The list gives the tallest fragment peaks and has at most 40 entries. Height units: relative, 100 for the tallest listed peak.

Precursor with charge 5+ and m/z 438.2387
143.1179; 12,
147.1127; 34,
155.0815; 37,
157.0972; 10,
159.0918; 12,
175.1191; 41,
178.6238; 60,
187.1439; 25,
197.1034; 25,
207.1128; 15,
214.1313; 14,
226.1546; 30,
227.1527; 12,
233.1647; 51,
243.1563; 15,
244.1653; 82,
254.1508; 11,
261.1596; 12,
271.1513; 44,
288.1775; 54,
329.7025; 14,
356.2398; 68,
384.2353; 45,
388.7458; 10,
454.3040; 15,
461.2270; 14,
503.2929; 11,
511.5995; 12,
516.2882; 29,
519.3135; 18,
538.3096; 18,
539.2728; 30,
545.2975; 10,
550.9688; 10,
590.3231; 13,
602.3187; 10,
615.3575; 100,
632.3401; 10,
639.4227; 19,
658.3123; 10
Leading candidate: GRGIPGVEDKESWHGKPLPK (high, 90%)
PTMs: none
Molecular formula: C98H155N29O28
Precursor mass error: -1.1 ppm
Share of listed intensity explained: 44%
Taxon: Equus caballus
Stretches of unproven order: G1-R2, P5-G6, V7-W13, G15-K16, P17-L18
Annotation: [(147.1127, "y(1)"), (244.1653, "y(2)"), (454.3040, "y(4)"), (639.4227, "y(6)"), (388.7458, "y(7)^2"), (214.1313, "b(2)"), (271.1513, "b(3)"), (384.2353, "b(4)"), (538.3096, "b(6)"), (226.1546, "y(2)-H2O"), (516.2882, "y(9)-H2O^2"), (197.1034, "b(2)-NH3"), (243.1563, "a(3)"), (356.2398, "a(4)"), (254.1508, "internal PGV"), (159.0918, "W immonium")]

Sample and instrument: Sample origin: Equus caballus. Protease used: trypsin. Fragmented using HCD.